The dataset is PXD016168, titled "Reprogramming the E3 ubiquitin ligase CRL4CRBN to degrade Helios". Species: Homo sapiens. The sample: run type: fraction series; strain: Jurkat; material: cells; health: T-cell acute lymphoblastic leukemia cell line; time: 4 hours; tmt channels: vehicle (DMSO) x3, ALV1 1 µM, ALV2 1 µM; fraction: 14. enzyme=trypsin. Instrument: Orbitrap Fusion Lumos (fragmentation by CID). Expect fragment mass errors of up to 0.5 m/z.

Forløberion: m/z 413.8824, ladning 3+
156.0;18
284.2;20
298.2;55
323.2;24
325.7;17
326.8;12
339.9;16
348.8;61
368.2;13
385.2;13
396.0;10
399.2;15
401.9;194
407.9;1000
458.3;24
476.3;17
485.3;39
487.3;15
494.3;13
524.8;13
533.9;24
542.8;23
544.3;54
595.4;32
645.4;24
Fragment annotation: 298.2 b(3)++, 323.2 y(6)++, 348.8 b(4)++, 407.9 precursor-H2O+++, 458.3 b(2), 485.3 b(7)-H2O++, 487.3 y(4), 533.9 b(8)-H2O++, 542.8 b(8)++, 544.3 y(5), 595.4 b(3), 645.4 y(6)
Interpretation: (+229.16)-IDHTGFSPH, near certain
Mods: a TMT 6/10/11-plex tag on the N-terminus | Monoisotopic mass: 1238.6247 Da | Mass error: +0.6 ppm | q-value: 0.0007 | From protein: Gamma-adducin (ADD3, Q9UEY8) | Position in protein: 208-216 | Measured neutral mass: 1238.625 Da | Termini: one end was not made by the enzyme | Residues whose order the peaks leave open: I1-D2, F6-P8